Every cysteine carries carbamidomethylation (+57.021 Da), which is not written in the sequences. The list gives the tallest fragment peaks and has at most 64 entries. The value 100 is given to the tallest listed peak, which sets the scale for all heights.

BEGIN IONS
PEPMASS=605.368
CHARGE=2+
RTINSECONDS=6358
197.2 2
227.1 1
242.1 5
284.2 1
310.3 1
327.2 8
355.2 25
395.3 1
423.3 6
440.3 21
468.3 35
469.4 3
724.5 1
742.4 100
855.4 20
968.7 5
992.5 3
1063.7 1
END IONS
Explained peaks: [(742.4, "y7"), (855.4, "y8"), (968.7, "y9"), (242.1, "b3"), (355.2, "b4"), (468.3, "b5"), (992.5, "b10"), (724.5, "y7-18"), (327.2, "a4"), (440.3, "a5"), (469.4, "b5 M+1")]
Top hit: AGILIPEQVAAK - 0.90
Modifications: none
Chemical formula: C55H96N14O16
Residues the ladder does not order: A1-I3, P6-A10, A11-K12

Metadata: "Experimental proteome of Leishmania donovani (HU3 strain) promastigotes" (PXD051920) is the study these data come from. Derived from Leishmania donovani. Experimental condition: strain: HU3; material: promastigote cells; time: mid-logarithmic growth phase; medium: RPMI with 10% fetal bovine serum and hemin. Cleaved with trypsin. MS/MS acquired on LTQ Orbitrap Velos. The fragment scans are low resolution (about ±0.5 m/z).